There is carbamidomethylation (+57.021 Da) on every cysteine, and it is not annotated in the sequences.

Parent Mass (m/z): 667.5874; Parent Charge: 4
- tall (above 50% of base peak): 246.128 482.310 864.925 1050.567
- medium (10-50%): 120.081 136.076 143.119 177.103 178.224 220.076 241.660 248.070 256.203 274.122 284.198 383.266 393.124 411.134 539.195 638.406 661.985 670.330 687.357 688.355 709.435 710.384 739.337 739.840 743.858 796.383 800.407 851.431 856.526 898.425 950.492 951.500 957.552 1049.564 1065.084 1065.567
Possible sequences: {"CSYQPSVEGVHMVHVTFAGVPIPR": "90%"}
PTMs: only the fixed ones
Calculated monoisotopic mass: 2666.3097 Da
Precursor error: +4.0 ppm
Measured neutral mass: 2666.320 Da
Stretches of unproven order: C1-S2, P5-V15, T16-F17, G19-V20, P21-R24
Peak assignments:
immonium F: 120.081
immonium Y: 136.076
a2: 220.076
y4(2+): 241.660
b2: 248.070
b3-18: 393.124
b3: 411.134
y4: 482.310
b4: 539.195
y6: 638.406
y7: 709.435
y20(3+): 710.384
y9: 957.552
y20(2+): 1065.084

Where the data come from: The protease here was trypsin. Recorded with HCD fragmentation (instrument: Orbitrap Fusion Lumos).